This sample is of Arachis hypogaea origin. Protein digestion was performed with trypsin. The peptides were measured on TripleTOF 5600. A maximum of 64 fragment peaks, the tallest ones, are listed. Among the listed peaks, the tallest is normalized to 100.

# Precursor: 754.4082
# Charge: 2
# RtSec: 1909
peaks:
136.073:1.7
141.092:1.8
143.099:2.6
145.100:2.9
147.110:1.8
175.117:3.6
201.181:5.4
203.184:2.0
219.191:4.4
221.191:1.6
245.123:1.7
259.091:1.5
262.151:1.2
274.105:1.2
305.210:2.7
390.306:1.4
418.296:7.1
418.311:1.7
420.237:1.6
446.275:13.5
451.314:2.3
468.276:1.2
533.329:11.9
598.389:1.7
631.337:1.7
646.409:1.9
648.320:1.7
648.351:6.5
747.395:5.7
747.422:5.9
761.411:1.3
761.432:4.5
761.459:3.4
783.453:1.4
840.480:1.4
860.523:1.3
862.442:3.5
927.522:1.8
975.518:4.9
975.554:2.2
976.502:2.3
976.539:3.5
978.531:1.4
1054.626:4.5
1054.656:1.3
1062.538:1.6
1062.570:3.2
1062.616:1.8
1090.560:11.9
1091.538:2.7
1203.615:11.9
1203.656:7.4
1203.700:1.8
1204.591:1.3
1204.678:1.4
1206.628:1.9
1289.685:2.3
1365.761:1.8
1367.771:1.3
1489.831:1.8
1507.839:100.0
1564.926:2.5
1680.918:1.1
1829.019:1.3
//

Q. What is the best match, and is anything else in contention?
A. (+304.21)-IDIDVSDALSR (prob. 0.99)

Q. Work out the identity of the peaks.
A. y1 175.117 | y2-NH3 245.123 | y2 262.151 | internal SDA 274.105 | a1 390.306 | b1 418.296 | y4 446.275 | b2 533.329 | b3 646.409 | y6 648.320 | y7 747.395 | b4 761.432 | y8 862.442 | y9 975.518 | b7 1062.570 | prec 1507.839